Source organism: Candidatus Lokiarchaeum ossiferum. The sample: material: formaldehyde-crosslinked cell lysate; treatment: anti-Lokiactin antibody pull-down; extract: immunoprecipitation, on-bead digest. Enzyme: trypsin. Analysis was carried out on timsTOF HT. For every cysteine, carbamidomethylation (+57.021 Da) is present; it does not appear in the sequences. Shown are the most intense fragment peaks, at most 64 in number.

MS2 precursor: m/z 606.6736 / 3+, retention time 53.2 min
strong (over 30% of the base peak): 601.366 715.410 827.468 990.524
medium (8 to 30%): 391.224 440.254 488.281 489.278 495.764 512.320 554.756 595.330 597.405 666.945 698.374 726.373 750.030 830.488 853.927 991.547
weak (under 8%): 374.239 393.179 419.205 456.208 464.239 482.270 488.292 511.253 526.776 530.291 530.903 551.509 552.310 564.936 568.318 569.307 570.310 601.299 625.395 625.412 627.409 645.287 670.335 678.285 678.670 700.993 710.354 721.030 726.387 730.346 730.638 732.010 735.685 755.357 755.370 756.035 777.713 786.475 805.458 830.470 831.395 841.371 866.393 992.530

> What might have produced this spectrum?
IREILSDYLNLNNIK (99%)

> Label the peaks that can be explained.
y6 at 715.410 | b7 at 827.468 | b8 at 990.524 | y5 at 601.366 | b4 at 512.320 | y8 at 991.547 | y4 at 488.281 | y6-NH3 at 698.374 | b8^2+ at 495.764 | a5 at 597.405 | b5 at 625.395 | y3 at 374.239 | b9^2+ at 552.310

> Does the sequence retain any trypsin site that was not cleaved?
Yes; the enzyme missed 1, after R2.

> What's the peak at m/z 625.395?
The peak at m/z 625.395 is assigned to b5, which represents the first 5 residues (IREIL), charge 1+.

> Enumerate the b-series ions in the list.
b4, b5, b7, b8 and b9.

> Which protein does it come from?
Helicase ATP-binding domain-containing protein (NEF87_001046, A0ABY6HQD2), residues 233 to 247.